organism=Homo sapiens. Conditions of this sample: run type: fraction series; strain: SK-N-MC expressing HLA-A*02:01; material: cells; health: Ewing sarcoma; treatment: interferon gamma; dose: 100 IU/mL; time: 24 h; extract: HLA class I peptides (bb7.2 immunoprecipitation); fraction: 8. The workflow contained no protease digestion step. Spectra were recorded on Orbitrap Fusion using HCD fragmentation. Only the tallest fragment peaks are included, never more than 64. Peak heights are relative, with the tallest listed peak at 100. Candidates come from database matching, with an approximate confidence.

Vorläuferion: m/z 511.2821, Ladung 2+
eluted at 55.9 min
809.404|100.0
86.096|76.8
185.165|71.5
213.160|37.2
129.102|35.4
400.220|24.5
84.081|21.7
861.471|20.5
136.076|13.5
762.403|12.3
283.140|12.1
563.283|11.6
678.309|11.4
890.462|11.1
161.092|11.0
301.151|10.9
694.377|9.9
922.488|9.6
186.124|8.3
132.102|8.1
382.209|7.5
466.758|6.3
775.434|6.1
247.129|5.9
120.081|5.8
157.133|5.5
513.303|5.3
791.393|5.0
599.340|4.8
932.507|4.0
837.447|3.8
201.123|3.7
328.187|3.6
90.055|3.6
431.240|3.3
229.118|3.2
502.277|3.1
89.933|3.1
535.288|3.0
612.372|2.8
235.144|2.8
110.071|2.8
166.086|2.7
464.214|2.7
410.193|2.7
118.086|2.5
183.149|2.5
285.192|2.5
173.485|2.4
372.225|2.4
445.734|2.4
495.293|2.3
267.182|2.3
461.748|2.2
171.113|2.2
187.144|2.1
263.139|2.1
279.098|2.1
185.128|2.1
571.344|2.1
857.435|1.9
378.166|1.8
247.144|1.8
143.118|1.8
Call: VIDGKVYDI [0.99]
Calculated mass: 1020.5492 Da; Error: +0.5 ppm; Explained intensity: 69%; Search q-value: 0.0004; Protein: E3 ubiquitin-protein ligase HERC2 (HERC2, O95714); Residues: 1227-1235
Assigned peaks: 132.102 y1, 247.129 y2, 410.193 y3, 694.377 y6, 809.404 y7, 922.488 y8, 461.748 y8^2, 213.160 b2, 328.187 b3, 513.303 b5, 612.372 b6, 775.434 b7, 890.462 b8, 445.734 b8^2, 229.118 y2-H2O, 791.393 y7-H2O, 495.293 b5-H2O, 185.165 a2, 502.277 parent-H2O^2, 186.124 internal-GK, 235.144 internal-VY-CO, 263.139 internal-VY, 279.098 internal-YD, 285.192 internal-GKV, 301.151 internal-DGK, 378.166 internal-VYD, 400.220 internal-DGKV, 84.081 Imm-K-NH3, 86.096 Imm-L/I, 136.076 Imm-Y